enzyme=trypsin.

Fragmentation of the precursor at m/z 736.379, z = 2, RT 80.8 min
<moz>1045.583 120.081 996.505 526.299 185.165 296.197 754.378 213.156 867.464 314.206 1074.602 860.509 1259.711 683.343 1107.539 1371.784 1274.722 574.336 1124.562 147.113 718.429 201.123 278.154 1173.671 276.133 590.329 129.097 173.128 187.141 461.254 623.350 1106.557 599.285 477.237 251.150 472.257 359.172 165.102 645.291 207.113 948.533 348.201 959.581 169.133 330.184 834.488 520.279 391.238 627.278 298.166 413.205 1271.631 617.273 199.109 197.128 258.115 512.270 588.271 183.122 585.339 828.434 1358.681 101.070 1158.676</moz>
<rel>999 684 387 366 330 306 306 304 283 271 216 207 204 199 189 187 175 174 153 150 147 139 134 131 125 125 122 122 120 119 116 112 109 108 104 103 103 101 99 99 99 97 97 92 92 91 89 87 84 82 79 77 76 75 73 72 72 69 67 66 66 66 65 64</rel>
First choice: LSFQELAYEIMK, 0.99
Formula: C68H106N14O20S
Calculated mass: 1470.7429 Da
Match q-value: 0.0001
Precursor neutral mass: 1470.743 Da
Stretches of unproven order: L1-S2
Annotation:
ion	m/z
y1 +K	147.113
y2 +M	278.154
y3 +I	391.238
y4 +E	520.279
y5 +Y	683.343
y6 +A	754.378
y7 +L	867.464
y8 +E	996.505
y9 +Q	1124.562
y10 +F	1271.631
b2 +LS	201.123
y9-H2O	1106.557
y9-NH3	1107.539
b3-H2O	330.184
b5-NH3	588.271
a2	173.128
internal ELAY	477.237
immonium Q	101.070
immonium F	120.081